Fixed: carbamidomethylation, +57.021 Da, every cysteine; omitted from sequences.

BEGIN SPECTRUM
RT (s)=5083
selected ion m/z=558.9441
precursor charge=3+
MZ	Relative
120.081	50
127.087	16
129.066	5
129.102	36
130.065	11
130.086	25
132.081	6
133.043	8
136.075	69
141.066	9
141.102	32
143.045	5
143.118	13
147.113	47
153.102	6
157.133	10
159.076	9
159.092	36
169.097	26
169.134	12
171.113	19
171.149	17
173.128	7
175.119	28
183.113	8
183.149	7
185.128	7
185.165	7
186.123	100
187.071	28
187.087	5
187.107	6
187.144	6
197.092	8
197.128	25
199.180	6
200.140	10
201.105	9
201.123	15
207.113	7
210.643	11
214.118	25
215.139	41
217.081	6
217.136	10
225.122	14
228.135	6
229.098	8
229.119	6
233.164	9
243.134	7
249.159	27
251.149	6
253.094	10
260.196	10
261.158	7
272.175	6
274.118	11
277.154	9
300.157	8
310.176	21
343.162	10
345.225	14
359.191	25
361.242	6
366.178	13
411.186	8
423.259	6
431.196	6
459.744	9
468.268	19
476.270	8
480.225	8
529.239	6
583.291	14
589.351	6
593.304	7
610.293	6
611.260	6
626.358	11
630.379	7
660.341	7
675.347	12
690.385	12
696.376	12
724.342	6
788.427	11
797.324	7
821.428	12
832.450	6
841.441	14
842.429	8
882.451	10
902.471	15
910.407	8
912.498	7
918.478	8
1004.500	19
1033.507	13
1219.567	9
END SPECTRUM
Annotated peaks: y1 147.113 | y2 310.176 | y3 423.259 | y5 675.347 | y6 788.427 | y7 902.471 | y8 1033.507 | y10 1219.567 | y10^2 610.293 | b2 214.118 | b3 343.162 | y1-H2O 129.102 | y1-NH3 130.086 | b2-NH3 197.092 | a2 186.123 | ELG internal 300.157 | LDH internal 366.178 | LGEM internal 431.196 | DHIY internal 529.239 | imm. Y 136.075
Peptide: NVELGEMNLDHIYK
Match probability: 0.99
PTMs: none | Calculated mass: 1673.8083 Da | Share of listed intensity explained: 32% | Bond coverage: 10 of 13 | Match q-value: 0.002 | Precursor neutral mass: 1673.810 Da | Residues whose order the peaks leave open: N1-V2, G5-E6, D10-H11

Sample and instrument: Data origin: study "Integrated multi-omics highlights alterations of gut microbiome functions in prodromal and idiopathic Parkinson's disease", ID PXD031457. Sample conditions: organism: human gut metagenome; material: feces. Digestion was done with trypsin. Data acquired on Q Exactive HF.